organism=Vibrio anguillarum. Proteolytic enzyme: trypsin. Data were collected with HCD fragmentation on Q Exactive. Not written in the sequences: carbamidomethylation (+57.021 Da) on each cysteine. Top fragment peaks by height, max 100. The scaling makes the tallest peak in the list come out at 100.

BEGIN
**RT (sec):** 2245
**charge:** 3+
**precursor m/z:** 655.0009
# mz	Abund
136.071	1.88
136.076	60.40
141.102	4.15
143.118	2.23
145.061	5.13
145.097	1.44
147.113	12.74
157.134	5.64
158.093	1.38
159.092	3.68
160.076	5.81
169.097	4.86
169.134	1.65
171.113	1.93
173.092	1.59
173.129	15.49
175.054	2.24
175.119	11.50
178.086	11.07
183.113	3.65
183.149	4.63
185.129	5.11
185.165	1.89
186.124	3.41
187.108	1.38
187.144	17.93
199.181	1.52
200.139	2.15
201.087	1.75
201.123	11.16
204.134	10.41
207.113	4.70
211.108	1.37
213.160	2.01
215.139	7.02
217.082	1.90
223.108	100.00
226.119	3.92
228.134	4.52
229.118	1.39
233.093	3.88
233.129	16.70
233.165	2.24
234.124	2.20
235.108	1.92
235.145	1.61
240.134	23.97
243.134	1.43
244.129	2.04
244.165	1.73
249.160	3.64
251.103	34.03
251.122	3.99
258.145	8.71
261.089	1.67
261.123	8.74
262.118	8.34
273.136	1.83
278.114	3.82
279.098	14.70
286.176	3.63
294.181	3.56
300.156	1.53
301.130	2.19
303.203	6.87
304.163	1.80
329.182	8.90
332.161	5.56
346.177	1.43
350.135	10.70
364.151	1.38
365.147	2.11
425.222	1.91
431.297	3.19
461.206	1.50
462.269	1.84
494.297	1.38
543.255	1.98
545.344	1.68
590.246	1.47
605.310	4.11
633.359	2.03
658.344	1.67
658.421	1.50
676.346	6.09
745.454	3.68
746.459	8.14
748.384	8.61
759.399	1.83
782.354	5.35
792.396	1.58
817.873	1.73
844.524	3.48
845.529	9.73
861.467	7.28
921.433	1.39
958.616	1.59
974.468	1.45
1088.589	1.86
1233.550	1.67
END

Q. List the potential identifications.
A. SYISYNFNLLDSDKVGK
Reliability: high, 99%
Alternatives: none

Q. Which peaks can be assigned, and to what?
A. y1 147.113, y2 204.134, y3 303.203, y4 431.297, y6 633.359, y7 748.384, y8 861.467, y10 1088.589, b2 251.103, y2-H2O 186.124, y2-NH3 187.108, y3-NH3 286.176, b2-H2O 233.093, b3-H2O 346.177, a2 223.108, internal-IS-CO 173.129, internal-IS-H2O 183.113, internal-NL-CO 200.139, internal-IS 201.123, internal-NL 228.134, internal-LD 229.118, internal-NF-CO 234.124, internal-DK 244.129, internal-NF 262.118, internal-YN 278.114, internal-SYN 365.147, immonium Y 136.076
Further peaks fit a co-eluting peptide: YDAIVSLGTVIR (2+, m/z 653.87): y1 175.119, b2 279.098, b3 350.135, y5 545.344, y6 658.421, y7 745.454, y8 844.524